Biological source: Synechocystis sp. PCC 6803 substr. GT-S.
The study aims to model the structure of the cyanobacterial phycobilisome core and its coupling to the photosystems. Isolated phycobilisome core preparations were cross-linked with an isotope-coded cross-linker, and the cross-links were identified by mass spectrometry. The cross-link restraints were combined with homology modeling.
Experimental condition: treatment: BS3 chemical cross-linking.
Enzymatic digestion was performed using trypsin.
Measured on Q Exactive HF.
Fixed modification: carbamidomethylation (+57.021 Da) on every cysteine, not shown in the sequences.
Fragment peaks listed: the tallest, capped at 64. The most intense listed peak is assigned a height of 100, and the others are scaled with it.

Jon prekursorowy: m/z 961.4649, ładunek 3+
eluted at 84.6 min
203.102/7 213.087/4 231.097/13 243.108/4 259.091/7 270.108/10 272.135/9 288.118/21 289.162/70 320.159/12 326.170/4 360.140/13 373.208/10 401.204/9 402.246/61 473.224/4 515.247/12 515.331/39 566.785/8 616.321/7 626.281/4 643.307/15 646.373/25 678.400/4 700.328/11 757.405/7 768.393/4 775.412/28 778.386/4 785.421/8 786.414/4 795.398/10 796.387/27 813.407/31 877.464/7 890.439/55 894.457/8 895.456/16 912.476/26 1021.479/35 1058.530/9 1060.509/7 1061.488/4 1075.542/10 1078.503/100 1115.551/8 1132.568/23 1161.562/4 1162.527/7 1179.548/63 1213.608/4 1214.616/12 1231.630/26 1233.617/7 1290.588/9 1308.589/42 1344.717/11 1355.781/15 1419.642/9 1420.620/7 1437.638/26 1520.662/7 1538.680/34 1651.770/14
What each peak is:
289.162 y2
402.246 y3
515.331 y4
646.373 y5
775.412 y6
890.439 y7
1021.479 y8
1078.503 y9
1179.548 y10
1308.589 y11
1437.638 y12
1538.680 y13
1651.770 y14
288.118 b3
401.204 b4
515.247 b5
643.307 b6
700.328 b7
813.407 b8
912.476 b9
1075.542 b10
1132.568 b11
1231.630 b12
1344.717 b13
272.135 y2-NH3
757.405 y6-H2O
1162.527 y10-NH3
1290.588 y11-H2O
1420.620 y12-NH3
1520.662 y13-H2O
270.108 b3-H2O
626.281 b6-NH3
795.398 b8-H2O
796.387 b8-NH3
895.456 b9-NH3
1213.608 b12-H2O
1214.616 b12-NH3
373.208 a4
785.421 a8
203.102 internal-TE-CO
213.087 internal-TE-H2O
231.097 internal-TE
243.108 internal-NQ
259.091 internal-EE
320.159 internal-VYG
360.140 internal-TEE
473.224 internal-LTEE
Putative IDs:
- ATDLNQGIVYGVLTEETGMDEMLINR, probability 99%
Elemental formula: C122H200N32O44S2
Matched intensity: 90%
Backbone bonds with an ion: 22 of 25
Protein's organism: Synechocystis sp.
Stretches of unproven order: A1-D3, N25-R26